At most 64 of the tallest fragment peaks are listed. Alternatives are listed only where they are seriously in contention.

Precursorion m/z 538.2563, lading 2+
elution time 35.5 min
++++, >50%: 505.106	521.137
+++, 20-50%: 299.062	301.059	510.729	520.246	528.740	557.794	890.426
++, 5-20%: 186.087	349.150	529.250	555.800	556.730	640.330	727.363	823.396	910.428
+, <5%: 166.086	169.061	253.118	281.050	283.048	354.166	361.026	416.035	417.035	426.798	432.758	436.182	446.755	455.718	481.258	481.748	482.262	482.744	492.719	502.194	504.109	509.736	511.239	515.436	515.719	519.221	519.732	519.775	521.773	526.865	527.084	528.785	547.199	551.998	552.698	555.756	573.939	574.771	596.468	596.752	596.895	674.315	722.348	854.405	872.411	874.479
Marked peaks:
890.426 y8
727.363 y7
529.250 precursor-H2O(2+)
910.428 b9
640.330 y6
349.150 b3
186.087 b2
823.396 b8
519.221 b5-H2O
722.348 b7
482.262 y4
169.061 b2-NH3
436.182 b4
166.086 y1
872.411 y8-H2O
253.118 y2
354.166 y3
455.718 b9(2+)
Rank 1: GQYSTGKTSF (secure, 99%)
Modifications: none
Molecular formula: C47H70N12O17
Monoisotopic mass: 1074.4982 Da
Protein's organism: Homo sapiens
Neutral mass: 1074.498 Da

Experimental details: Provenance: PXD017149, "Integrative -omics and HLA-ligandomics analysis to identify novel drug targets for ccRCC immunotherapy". Material from Homo sapiens was analysed. Recorded for this sample: material: tumor tissue; clinical group: clear cell renal cell carcinoma; extract: HLA class I peptides (W6/32 immunoprecipitation). The peptides were measured without protease digestion. Acquisition: CID on LTQ Orbitrap.